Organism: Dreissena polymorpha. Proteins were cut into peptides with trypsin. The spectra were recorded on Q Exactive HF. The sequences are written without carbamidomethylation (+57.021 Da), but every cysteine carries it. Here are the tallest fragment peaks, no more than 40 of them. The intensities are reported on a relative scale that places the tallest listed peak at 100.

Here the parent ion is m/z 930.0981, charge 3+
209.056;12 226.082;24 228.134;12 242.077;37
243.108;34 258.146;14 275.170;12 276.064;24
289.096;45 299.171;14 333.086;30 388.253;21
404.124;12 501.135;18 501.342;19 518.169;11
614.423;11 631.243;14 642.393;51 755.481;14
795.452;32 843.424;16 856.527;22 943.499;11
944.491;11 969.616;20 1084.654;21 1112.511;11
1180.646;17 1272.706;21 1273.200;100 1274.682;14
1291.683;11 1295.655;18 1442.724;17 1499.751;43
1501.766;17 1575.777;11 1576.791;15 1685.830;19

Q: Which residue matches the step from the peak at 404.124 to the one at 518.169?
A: The gap is 114.045, which matches asparagine (N), residue mass 114.043.

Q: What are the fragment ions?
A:
289.096,internal CGA
1499.751,y13
243.108,internal GAN
333.086,b3
276.064,b2
388.253,y3
501.342,y4
1685.830,y14
1295.655,y11
501.135,b5-NH3
1180.646,y10
1442.724,y12
843.424,y14++
631.243,b6
299.171,internal ANL
258.146,y2-NH3
275.170,y2
404.124,b4
614.423,y5
518.169,b5

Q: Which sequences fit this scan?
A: DCGANLAICQWGFDDEANHLLLQK
Estimated confidence: 99%

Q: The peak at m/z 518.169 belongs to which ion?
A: m/z 518.169 is assigned as b5, that is, the first 5 residues (DCGAN), charge 1+.

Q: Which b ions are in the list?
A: b2, b3, b4, b5 and b6.

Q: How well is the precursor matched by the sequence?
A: The error is -0.7 ppm relative to the theoretical m/z of 930.0988.

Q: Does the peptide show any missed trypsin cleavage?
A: Zero.